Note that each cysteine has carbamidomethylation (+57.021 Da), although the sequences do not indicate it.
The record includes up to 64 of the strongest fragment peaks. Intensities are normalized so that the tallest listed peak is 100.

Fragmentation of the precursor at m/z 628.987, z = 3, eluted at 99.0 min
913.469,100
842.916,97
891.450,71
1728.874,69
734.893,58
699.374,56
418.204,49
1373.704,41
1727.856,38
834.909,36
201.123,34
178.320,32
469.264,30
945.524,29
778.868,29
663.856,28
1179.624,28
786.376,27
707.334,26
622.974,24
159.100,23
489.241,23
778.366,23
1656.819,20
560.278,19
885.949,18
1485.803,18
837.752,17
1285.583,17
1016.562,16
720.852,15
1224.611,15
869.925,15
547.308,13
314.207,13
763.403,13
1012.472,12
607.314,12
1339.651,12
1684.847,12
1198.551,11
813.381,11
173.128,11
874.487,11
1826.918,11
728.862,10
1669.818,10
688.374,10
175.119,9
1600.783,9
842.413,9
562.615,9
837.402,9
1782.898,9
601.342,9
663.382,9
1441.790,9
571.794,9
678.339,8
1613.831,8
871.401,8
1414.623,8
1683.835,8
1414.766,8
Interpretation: SLLDTDVLAAYHGDPAAR
Certainty: 75%
Other candidates: SILDTDVLAAYHGDPAAR [25%]
These differ only by I and L, which have the same mass.
Observed mass: 1883.939 Da
Interpreted peaks, taking the likeliest candidate: y1 at 175.12; y13++ at 678.34; y14++ at 728.86; y15++ at 786.38; y16++ at 842.92; z1 at 159.10; z7 at 707.33; z10 at 1012.47; z13 at 1339.65; z14++ at 720.85; z15++ at 778.37; z16++ at 834.91; z17++ at 891.45; b2 at 201.12; b3 at 314.21; c5 at 547.31; c8 at 874.49; c9 at 945.52; c10 at 1016.56; c11 at 1179.62; c13 at 1373.70; c16 at 1656.82; c17 at 1727.86; z8+H at 871.40; z16+H at 1669.82; z17+H at 1782.90; a2 at 173.13; z15++ iso1 at 778.87

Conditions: Conditions of this sample: organism: Homo sapiens; method: Orbitrap Fusion Lumos, trypsin digest, EThcD. Protein cleavage by trypsin. Note that fragmentation was by EThcD.